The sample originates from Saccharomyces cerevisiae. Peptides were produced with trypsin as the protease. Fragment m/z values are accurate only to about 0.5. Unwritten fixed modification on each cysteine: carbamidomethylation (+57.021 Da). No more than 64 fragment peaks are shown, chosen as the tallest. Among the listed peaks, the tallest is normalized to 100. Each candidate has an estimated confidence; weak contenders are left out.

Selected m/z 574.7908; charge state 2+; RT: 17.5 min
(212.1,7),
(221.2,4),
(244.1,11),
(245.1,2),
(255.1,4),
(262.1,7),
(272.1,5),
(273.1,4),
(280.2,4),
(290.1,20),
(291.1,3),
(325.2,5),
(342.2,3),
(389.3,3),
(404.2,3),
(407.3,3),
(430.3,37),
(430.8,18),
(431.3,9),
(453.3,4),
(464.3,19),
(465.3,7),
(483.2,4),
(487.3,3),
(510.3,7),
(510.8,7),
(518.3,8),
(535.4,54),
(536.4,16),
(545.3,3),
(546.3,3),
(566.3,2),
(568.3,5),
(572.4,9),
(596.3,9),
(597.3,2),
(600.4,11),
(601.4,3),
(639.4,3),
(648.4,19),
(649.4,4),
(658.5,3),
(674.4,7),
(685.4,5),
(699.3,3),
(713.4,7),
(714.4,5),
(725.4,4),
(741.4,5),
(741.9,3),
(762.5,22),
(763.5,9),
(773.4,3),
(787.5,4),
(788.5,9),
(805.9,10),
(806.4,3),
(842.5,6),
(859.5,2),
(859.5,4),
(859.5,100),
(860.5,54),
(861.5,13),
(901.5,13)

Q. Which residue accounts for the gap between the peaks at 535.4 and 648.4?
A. Measured gap 113.0 versus residue mass 113.1: a match to leucine or isoleucine (L/I).

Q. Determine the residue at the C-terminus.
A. That is lysine (K).

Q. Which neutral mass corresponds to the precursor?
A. From (m/z − 1.00728) × 2 we get 1147.567 Da.

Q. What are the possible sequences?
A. ECPNIAGFIK
Posterior probability: 99%
Competing matches: n/a

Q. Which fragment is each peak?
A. a2 at 262.1, b2-H2O at 272.1, b2 at 290.1, y3-H2O at 389.3, y3 at 407.3, y8++ at 430.3, y4 at 464.3, y4 isotope at 465.3, b4-H2O at 483.2, y9++ at 510.3, y5-NH3 at 518.3, y5 at 535.4, y5 isotope at 536.4, b5-H2O at 596.3, y6 at 648.4, y6 isotope at 649.4, b6 at 685.4, b7-NH3 at 725.4, y7 at 762.5, y7 isotope at 763.5, y8-NH3 at 842.5, y8 at 859.5, y8 isotope at 860.5

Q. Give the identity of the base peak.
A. The ion y8 gives the peak at m/z 859.5; it corresponds to the last 8 residues (PNIAGFIK), charge 1+.

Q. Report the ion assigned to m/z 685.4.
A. m/z 685.4 is due to b6, that is, the first 6 residues (ECPNIA), charge 1+.

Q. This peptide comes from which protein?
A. Reticulon-like protein 1 (RTN1, Q04947), residues 89 to 98.

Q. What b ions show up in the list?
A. b2 and b6.